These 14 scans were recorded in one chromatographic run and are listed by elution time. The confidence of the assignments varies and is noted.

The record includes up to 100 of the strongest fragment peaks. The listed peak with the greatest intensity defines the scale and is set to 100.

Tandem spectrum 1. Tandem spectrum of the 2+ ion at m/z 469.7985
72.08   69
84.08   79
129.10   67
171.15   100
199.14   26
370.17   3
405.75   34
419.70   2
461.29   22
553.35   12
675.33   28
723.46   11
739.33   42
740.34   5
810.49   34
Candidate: KSAVHLRK [90%]
Mods: none; Precursor error: +0.3 ppm; Intensity explained: 61%; Taxon: Pseudomonas putida; Observed mass: 937.582 Da
Labelled peaks: 84.08 = K-NH3 immonium, 72.08 = V immonium, 129.10 = y1-H2O, 405.75 = y7^2, 810.49 = y7, 461.29 = precursor-NH3^2, 553.35 = y4, 723.46 = y6

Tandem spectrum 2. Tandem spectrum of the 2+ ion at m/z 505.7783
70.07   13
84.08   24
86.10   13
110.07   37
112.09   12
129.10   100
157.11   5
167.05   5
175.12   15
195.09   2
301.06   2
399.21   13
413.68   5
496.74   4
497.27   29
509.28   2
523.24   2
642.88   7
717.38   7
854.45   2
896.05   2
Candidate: no reliable match
Observed mass: 1009.542 Da

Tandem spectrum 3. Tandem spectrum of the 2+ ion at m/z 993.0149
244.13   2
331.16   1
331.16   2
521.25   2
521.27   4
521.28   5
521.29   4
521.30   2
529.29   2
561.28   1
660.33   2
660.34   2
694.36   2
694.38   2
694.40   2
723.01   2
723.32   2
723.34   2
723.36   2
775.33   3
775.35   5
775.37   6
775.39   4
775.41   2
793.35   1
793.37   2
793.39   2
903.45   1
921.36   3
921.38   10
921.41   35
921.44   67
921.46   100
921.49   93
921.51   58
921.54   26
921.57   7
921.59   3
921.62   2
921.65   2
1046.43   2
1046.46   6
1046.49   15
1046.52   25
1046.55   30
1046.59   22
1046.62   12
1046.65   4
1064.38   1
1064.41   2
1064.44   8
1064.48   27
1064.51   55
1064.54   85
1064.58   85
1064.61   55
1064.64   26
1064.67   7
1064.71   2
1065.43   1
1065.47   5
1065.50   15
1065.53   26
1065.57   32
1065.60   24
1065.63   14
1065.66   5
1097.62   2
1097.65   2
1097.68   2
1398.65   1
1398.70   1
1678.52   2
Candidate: unknown
Observed mass: 1984.015 Da

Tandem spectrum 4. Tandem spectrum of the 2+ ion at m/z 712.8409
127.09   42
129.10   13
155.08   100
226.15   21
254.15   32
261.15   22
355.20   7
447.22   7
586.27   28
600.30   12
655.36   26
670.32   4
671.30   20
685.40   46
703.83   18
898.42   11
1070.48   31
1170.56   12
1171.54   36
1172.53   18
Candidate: no reliable match
Observed mass: 1423.667 Da

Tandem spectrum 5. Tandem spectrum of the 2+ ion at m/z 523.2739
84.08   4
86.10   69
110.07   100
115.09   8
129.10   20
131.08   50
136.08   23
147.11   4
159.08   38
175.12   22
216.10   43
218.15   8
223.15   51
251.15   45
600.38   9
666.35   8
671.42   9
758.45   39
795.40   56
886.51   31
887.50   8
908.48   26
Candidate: HLEAYLGSR [85%]
Mods: none; Precursor error: -1.9 ppm; Intensity explained: 60%; Taxon: Pseudomonas putida; Observed mass: 1044.533 Da
Labelled peaks: 110.07 = H immonium, 86.10 = L/I immonium, 795.40 = y7, 223.15 = a2, 251.15 = b2, 908.48 = y8, 136.08 = Y immonium, 175.12 = y1, 666.35 = y6

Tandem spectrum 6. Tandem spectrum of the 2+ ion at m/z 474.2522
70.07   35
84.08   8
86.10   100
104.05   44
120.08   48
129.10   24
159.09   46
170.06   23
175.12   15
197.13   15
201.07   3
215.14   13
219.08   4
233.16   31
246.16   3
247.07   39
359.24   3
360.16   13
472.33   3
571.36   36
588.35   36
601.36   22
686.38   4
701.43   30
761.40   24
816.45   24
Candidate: MDLLSNVR [75%]
Observed mass: 946.490 Da
Labelled peaks: 86.10 = L/I immonium, 104.05 = M immonium, 247.07 = b2, 588.35 = y5, 701.43 = y6, 816.45 = y7, 175.12 = y1, 360.16 = b3, 219.08 = a2

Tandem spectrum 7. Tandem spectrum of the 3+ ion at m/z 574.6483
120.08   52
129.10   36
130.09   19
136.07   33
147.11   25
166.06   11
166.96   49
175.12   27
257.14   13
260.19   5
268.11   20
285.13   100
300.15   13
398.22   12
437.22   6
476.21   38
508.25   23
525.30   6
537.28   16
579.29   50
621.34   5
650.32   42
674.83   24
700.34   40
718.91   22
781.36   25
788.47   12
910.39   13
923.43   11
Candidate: not identified
Observed mass: 1720.923 Da

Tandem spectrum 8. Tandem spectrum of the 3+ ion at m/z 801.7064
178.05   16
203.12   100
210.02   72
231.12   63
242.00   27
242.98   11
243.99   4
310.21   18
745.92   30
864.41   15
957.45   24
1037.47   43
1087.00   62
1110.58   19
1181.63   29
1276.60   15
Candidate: MVVC[Carbamidomethyl]WGGHSISTEEYQYTKK [90%]
Mods: carbamidomethylation on C4; Precursor error: -2.5 ppm; Intensity explained: 59%; Taxon: Pseudomonas putida; Observed mass: 2402.097 Da
Labelled peaks: 203.12 = a2, 231.12 = b2, 1087.00 = y18^2, 1037.47 = y17^2, 957.45 = y16^2, 1276.60 = y10, 864.41 = y15^2

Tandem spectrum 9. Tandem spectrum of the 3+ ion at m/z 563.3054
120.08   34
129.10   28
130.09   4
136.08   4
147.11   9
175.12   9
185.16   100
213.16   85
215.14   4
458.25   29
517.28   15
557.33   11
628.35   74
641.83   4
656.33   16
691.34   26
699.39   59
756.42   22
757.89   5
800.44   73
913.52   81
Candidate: KTDVLAQLQSAWEAK [90%]
Mods: none; Precursor error: +0.2 ppm; Intensity explained: 14%; Taxon: Pseudomonas putida; Observed mass: 1686.894 Da
Labelled peaks: 129.10 = y1-H2O, 691.34 = y6, 756.42 = b7, 557.33 = b5, 147.11 = y1, 130.09 = y1-NH3

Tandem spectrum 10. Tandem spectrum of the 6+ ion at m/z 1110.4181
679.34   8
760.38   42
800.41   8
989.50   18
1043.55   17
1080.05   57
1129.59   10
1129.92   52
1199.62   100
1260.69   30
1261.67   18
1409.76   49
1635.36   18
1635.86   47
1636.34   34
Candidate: unknown
Observed mass: 6656.465 Da

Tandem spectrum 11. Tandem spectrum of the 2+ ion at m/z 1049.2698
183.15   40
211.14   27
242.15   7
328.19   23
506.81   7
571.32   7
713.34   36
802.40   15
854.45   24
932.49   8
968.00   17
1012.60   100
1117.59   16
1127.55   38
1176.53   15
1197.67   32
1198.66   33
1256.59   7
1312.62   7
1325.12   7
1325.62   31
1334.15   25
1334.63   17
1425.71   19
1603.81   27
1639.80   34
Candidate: no peptide assigned
Observed mass: 2096.525 Da

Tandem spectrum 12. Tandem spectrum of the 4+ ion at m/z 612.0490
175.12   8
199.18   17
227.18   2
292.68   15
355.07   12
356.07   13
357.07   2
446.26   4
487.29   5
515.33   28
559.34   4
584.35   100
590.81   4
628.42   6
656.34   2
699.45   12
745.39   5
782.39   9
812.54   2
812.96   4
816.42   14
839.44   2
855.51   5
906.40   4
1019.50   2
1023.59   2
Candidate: unidentified
Observed mass: 2444.167 Da

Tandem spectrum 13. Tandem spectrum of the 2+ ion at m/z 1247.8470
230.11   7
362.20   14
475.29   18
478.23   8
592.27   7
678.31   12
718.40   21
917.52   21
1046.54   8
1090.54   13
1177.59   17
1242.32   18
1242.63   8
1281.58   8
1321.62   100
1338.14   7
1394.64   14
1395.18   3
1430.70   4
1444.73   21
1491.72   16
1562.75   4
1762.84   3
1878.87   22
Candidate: not identified
Observed mass: 2493.679 Da

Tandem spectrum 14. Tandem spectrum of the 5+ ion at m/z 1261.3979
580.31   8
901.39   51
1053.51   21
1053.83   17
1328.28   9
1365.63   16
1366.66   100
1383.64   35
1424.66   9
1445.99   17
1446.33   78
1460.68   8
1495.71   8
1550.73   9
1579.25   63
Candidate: no reliable match
Observed mass: 6301.953 Da

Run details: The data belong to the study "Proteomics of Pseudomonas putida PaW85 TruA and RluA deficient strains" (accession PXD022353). Biological source: Pseudomonas putida KT2440. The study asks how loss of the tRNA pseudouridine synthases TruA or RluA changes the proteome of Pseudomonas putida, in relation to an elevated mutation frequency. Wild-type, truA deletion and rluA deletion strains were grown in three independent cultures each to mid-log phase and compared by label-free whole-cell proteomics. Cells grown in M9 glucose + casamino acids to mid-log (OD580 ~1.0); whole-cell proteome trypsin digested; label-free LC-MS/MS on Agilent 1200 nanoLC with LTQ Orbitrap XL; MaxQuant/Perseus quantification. Sample conditions: strain: PaW85 (KT2440 isogenic); material: whole cells; genotype: rluA deletion; medium: M9 glucose + casamino acids; time: mid-log phase. The enzyme used for digestion was trypsin. Instrument | LTQ Orbitrap XL.